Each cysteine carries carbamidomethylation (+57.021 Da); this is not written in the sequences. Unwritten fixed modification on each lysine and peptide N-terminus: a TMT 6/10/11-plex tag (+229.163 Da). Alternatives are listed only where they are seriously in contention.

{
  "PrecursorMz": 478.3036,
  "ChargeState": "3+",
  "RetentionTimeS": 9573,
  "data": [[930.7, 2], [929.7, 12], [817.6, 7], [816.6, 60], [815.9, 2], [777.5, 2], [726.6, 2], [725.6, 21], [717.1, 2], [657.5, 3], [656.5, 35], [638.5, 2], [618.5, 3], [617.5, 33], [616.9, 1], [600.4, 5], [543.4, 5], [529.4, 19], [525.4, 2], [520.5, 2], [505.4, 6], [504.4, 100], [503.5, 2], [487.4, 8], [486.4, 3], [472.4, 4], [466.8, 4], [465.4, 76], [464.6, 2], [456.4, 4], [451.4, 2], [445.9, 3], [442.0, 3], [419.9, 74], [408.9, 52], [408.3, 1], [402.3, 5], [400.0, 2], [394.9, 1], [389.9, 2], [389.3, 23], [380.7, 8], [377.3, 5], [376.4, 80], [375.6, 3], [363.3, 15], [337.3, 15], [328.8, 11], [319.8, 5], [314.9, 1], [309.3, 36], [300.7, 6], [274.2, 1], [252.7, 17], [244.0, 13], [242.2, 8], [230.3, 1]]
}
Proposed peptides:
#1 LLSLCLQK - high, 99%
Molecular formula: C59[13C]8H119N13[15N]2O16S
Intensity explained: 75%
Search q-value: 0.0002
Protein: STE20/SPS1-related proline-alanine-rich protein kinase (STK39, Q9UEW8)
Location: 313-320
Measured neutral mass: 1431.889 Da
Peak annotations: 252.7 -> y2^2, 309.3 -> y3^2, 319.8 -> b4-H2O^2, 328.8 -> b4^2, 376.4 -> y1, 377.3 -> y1+i, 389.3 -> y4^2, 408.9 -> b5^2, 445.9 -> y5^2, 456.4 -> b2, 465.4 -> b6^2, 472.4 -> precursor-H2O^3, 486.4 -> y2-H2O, 487.4 -> y2-NH3, 504.4 -> y2, 505.4 -> y2+i, 529.4 -> b7^2, 543.4 -> b3, 600.4 -> y3-NH3, 617.5 -> y3, 618.5 -> y3+i, 656.5 -> b4, 657.5 -> b4+i, 816.6 -> b5, 817.6 -> b5+i, 929.7 -> b6, 930.7 -> b6+i

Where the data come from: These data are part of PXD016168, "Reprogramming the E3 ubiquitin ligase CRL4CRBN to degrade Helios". The sample under study is from Homo sapiens. Recorded for this sample: run type: fraction series; strain: Jurkat; material: cells; health: T-cell acute lymphoblastic leukemia cell line; time: 4 hours; tmt channels: vehicle (DMSO) x3, ALV1 1 µM, ALV2 1 µM; fraction: 18. The protease used was trypsin. Setup: Orbitrap Fusion Lumos, CID. Fragment tolerance: 0.5 m/z.